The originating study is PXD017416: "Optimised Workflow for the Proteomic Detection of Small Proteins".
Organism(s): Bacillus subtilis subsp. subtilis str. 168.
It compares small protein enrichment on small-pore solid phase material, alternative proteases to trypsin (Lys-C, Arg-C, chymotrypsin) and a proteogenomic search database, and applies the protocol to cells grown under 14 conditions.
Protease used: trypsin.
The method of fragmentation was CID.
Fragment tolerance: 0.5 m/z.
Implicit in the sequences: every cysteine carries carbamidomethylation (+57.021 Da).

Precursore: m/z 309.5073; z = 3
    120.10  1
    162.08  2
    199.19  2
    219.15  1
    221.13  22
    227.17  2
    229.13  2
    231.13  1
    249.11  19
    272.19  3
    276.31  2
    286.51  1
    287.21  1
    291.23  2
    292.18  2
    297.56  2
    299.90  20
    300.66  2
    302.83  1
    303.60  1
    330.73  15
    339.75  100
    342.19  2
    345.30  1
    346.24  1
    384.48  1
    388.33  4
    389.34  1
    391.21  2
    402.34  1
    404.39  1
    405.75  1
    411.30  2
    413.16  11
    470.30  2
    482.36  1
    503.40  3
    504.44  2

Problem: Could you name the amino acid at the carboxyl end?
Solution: K, that is, lysine.

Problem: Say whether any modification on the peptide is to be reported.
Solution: None.

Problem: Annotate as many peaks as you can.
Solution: y5^2 (291.23), y6^2 (339.75), y7^2 (413.16), b2 (249.11), y6-H2O^2 (330.73), a2 (221.13)

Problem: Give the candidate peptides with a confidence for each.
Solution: TFPVHTPK (very high, 99%)

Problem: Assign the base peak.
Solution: mz=339.75; ion=y6^2; description=the last 6 residues (PVHTPK), charge 2+

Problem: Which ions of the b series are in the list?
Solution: b2.

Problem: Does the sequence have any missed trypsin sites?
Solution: Missed sites: 0.